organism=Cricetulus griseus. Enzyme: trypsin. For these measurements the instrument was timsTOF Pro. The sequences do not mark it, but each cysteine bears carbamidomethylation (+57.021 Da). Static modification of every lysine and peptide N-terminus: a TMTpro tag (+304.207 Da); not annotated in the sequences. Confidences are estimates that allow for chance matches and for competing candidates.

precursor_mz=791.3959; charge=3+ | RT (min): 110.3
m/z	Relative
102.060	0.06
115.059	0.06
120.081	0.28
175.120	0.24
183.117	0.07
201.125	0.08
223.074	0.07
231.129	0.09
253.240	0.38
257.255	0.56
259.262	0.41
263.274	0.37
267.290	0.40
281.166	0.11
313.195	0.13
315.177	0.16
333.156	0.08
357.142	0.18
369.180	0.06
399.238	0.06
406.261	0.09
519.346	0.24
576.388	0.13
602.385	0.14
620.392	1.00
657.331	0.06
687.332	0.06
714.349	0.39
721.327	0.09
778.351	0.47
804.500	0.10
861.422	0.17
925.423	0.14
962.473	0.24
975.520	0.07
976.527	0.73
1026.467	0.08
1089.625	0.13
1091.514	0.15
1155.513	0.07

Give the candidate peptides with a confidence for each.
- TLTPSGDLQETFGGM[+15.9949]DQVR 99%

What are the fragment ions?
F immonium: 120.08
y(1): 175.12
int PSGD: 357.14
b(1): 406.26
b(2): 519.35
b(3)-H2O: 602.39
b(3): 620.39
y(6)-CH4SO: 657.33
y(7)-CH4SO: 714.35
y(6): 721.33
y(7): 778.35
y(8)-CH4SO: 861.42
y(8): 925.42
y(9)-CH4SO: 962.47
b(7): 976.53
y(9): 1026.47
b(8): 1089.63
y(10)-CH4SO: 1091.51
y(10): 1155.51

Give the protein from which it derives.
Presequence protease, mitochondrial (H671_3g9259, A0A061IG89), residues 729 to 747; number of other genes with the same peptide: 1.

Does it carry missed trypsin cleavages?
No missed sites.

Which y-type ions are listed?
y1, y6, y7, y8, y9 and y10.